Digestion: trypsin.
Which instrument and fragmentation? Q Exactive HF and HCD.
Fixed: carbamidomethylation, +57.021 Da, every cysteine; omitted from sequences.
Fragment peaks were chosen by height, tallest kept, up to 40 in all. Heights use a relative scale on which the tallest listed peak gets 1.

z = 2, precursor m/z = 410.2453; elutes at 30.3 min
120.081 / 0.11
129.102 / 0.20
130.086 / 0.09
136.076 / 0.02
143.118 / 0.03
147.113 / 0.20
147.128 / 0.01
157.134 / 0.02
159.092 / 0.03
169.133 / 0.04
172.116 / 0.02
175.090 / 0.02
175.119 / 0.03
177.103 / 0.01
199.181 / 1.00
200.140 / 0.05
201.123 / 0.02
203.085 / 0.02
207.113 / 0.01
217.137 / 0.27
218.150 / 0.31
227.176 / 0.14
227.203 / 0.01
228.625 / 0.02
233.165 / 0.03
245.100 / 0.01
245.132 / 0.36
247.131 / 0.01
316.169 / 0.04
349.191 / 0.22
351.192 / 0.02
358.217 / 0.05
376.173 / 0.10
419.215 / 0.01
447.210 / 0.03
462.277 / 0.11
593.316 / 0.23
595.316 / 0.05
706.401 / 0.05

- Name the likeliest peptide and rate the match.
  LIMLMAK
Posterior probability: 99%
Other contenders: none found

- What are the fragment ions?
  129.102  y1-18
130.086  y1-17
147.113  y1
175.090  int. MA-28
199.181  a2
200.140  y2-18
201.123  y2-17
203.085  int. MA
217.137  int. IM-28
218.150  y2
227.176  b2
245.132  int. IM
316.169  int. LMA
349.191  y3
358.217  b3
376.173  int. MLM
447.210  int. MLMA
462.277  y4
593.316  y5
706.401  y6

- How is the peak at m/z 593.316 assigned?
  mz=593.316; ion=y5; description=the last 5 residues (MLMAK), charge 1+

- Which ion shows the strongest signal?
  m/z: 199.181 | Ion: a2 | Description: the first 2 residues (LI), charge 1+, minus CO

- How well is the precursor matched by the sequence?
  A theoretical m/z of 410.2452 puts the error at +0.3 ppm.